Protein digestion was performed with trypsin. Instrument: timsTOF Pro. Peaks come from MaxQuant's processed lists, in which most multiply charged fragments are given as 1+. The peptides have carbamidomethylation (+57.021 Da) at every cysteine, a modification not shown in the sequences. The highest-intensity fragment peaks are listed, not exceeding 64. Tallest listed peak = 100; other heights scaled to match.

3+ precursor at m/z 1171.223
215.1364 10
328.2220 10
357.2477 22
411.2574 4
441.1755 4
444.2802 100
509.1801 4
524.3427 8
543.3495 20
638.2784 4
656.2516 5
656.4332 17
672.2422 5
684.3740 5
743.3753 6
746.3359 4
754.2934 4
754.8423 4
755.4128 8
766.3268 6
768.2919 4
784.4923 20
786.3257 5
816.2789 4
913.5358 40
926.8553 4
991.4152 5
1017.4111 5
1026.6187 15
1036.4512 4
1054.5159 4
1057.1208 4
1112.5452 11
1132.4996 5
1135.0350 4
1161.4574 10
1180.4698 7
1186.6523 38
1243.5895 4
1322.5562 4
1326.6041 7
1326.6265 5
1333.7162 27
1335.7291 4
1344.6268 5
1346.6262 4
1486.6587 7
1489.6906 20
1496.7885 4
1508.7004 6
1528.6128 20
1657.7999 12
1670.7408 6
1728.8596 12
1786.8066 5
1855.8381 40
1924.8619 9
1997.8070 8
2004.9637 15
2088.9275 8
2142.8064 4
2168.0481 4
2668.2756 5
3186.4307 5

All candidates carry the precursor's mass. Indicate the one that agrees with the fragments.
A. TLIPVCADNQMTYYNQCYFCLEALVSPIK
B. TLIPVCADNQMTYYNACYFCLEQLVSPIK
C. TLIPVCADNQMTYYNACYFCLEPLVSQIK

Answer: B
Matching b and y ions: 16 for A, 22 for B and 19 for C.

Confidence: near certain, 99%
Peak identities: 444.2802 (y4); 913.5358 (y8); 1855.8381 (b16); 1186.6523 (y10); 1333.7162 (y11); 357.2477 (y3); 543.3495 (y5); 784.4923 (y7); 1489.6906 (b13-H2O); 656.4332 (y6); 2004.9637 (y16); 1026.6187 (y9); 1112.5452 (b10); 215.1364 (b2); 328.2220 (b3); 755.4128 (b7); 524.3427 (b5); 1670.7408 (b14); 1344.6268 (b12); 1326.6265 (b12-H2O); 684.3740 (b6); 441.1755 (internal YYN); 1135.0350 (y18++); 1243.5895 (b11); 509.1801 (internal YNAC); 1496.7885 (y12)